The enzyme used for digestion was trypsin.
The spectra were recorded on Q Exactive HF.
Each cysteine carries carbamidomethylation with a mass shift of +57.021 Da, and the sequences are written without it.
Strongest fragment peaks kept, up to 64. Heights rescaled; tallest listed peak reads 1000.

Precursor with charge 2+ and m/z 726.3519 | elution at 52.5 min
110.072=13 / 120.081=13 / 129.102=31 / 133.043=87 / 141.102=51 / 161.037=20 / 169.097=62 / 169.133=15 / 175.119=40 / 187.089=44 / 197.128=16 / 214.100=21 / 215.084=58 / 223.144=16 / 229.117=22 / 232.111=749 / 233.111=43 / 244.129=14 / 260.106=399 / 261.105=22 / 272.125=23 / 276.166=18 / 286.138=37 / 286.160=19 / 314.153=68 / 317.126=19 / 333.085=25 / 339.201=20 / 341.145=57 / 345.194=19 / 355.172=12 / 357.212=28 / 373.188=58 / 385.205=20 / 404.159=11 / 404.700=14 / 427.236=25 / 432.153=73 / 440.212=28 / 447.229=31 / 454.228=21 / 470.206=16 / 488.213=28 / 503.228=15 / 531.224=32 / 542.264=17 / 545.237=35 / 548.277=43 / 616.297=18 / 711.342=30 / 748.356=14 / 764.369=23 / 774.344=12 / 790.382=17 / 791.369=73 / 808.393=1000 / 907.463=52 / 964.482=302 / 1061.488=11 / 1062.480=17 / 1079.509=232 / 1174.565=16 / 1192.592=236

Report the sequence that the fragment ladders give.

Precursor (2+) at m/z 726.3519: neutral mass 1450.689 Da.

Starting from water plus a proton (19.018), the y series reads from the C-terminus:
y1 175.119: +156.101 = R
y2 276.166: +101.047 = T
y4 447.229: +171.063 = a gap that could be G + N
y5 548.277: +101.048 = T
y6 711.342: +163.065 = Y
y7 808.393: +97.051 = P
y8 907.463: +99.070 = V
y9 964.482: +57.019 = G
y10 1079.509: +115.027 = D
y11 1192.592: +113.083 = L/I
Spacing between the final y ion and MH+: 259.10 = a gap that could be C(+57.02) + V, or M + Q

b ladder, read from the N-terminal end, beginning with a proton (1.007):
b2 260.106: +259.099 = a gap that could be C(+57.02) + V, or M + Q
b3 373.188: +113.082 = L/I
b4 488.213: +115.025 = D
b5 545.237: +57.024 = G
b? 1062.480: +517.243 = an open gap
Taking water and the last b ion from MH+ leaves 371.21 = an open gap

Given the precursor mass, the b ion at 1062.480 and the y ion at 447.229 break bonds that are 57.01 apart: G
Given the precursor mass, the b ion at 1062.480 and the y ion at 276.166 break bonds that are 114.06 apart: N

Putting the steps together: <259.099>LDGVPYTGNTR. This is not a full sequence. Mass does not tell L from I, so L stands for either.

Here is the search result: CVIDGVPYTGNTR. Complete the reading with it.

259.099 = C(cam)V (calculated 259.099)
The peptide's calculated mass is 1450.687 Da.

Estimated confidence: 0.99
Peaks accounted for: 133.043 a1; 169.133 int(VP-CO); 175.119 y1; 197.128 int(VP); 229.117 int(ID); 232.111 a2; 260.106 b2; 272.125 int(DGV); 276.166 y2; 286.138 int(IDG); 345.194 a3; 373.188 b3; 385.205 int(VIDG); 404.700 y7++; 447.229 y4; 470.206 b4-H2O; 488.213 b4; 545.237 b5; 548.277 y5; 711.342 y6; 790.382 y7-H2O; 791.369 y7-NH3; 808.393 y7; 907.463 y8; 964.482 y9; 1061.488 y10-H2O; 1062.480 b10; 1079.509 y10; 1192.592 y11